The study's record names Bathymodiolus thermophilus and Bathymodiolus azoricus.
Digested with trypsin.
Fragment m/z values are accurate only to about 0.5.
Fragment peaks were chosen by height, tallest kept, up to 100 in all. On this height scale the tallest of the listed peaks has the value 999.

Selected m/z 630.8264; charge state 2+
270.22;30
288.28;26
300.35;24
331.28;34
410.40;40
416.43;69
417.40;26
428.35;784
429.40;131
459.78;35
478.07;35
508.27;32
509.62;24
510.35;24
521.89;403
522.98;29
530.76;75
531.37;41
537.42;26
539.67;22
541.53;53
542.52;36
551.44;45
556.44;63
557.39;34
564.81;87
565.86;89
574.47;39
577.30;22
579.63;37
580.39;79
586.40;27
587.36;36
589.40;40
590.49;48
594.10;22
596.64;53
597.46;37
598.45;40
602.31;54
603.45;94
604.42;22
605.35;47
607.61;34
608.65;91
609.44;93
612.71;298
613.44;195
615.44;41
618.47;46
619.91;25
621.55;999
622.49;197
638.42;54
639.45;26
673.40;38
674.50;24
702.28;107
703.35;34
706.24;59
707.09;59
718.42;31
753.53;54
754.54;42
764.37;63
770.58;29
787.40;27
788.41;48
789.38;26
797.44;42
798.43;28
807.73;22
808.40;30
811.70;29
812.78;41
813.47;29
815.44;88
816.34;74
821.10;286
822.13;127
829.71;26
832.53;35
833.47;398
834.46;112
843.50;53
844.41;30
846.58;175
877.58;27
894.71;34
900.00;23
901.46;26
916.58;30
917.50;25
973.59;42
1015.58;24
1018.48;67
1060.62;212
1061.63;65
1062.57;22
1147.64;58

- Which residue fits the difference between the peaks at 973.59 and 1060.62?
  The gap amounts to 87.03; the matching residue is serine (S) at residue mass 87.03.

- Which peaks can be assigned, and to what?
  331.28: y3 | 428.35: y4 | 541.53: y5 | 638.42: y6 | 753.53: y7 | 916.58: y8 | 973.59: y9 | 1060.62: y10 | 1147.64: y11 | 288.28: b3 | 508.27: b5 | 833.47: b8 | 521.89: y10-H2O^2 | 270.22: b3-H2O | 605.35: b6-H2O | 702.28: b7-H2O | 815.44: b8-H2O | 621.55: prec-H2O^2 | 429.40: y4 iso1 | 639.45: y6 iso1 | 703.35: b7-H2O iso1 | 834.46: b8 iso1 | 1061.63: y10 iso1

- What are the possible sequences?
  ISSGYDPIPPSK (confidence 99%)

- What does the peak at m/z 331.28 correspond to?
  m/z: 331.28 | Ion: y3 | Description: the last 3 residues (PSK), charge 1+

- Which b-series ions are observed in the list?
  b3, b5 and b8.